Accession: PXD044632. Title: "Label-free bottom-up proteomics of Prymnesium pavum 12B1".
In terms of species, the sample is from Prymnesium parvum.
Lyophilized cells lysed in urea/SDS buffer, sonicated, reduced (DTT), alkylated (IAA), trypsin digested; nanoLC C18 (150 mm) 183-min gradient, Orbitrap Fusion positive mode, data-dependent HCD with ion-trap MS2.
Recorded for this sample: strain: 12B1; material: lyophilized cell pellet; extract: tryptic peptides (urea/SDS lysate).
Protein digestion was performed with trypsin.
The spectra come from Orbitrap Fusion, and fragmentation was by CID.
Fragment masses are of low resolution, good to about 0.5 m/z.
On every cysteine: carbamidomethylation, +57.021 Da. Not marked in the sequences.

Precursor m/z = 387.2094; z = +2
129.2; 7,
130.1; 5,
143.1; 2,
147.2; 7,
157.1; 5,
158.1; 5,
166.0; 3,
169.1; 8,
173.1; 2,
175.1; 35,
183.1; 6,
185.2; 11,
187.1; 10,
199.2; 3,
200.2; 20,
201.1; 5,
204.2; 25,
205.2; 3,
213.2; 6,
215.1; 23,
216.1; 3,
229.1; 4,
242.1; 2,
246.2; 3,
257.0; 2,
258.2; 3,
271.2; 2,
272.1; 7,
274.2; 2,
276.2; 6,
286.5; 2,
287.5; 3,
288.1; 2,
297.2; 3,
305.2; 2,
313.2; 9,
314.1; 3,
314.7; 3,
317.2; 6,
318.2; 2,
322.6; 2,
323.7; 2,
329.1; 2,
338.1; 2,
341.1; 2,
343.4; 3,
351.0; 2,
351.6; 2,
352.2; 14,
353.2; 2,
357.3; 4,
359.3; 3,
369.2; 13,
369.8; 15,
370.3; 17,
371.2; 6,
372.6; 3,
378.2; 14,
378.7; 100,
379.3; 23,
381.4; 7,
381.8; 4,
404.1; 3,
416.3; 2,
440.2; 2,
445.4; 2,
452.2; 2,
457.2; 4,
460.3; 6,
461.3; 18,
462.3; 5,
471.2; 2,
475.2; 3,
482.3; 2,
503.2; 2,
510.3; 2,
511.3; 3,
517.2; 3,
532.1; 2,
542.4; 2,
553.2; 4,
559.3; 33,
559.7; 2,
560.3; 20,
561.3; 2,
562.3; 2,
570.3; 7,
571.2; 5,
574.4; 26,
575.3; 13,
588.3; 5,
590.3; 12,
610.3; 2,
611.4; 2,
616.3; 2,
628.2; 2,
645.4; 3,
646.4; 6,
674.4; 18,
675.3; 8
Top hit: VDNQIGK (near certain)
Modifications: none
Chemical formula: C32H56N10O12
Error: -4.7 ppm
Matched intensity: 22%
Bond coverage: 5 of 6
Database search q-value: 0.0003
From protein: T-complex protein 1 subunit epsilon (AB1Y20_000202, A0AB34K7T6)
Protein positions: 79-85
Protein's organism: Prymnesium parvum
Neutral mass: 772.404 Da
Residues the ladder does not order: N3-Q4
Assigned peaks:
559.3,y5+
204.2,y2+
215.1,b2+
674.4,y6+
378.2,parent-H2O++
187.1,a2+ or y2-NH3+
675.3,y6+ 13C
147.2,y1+
570.3,b5+
317.2,y3+
457.2,b4+
610.3,b6-NH3+
440.2,b4-NH3+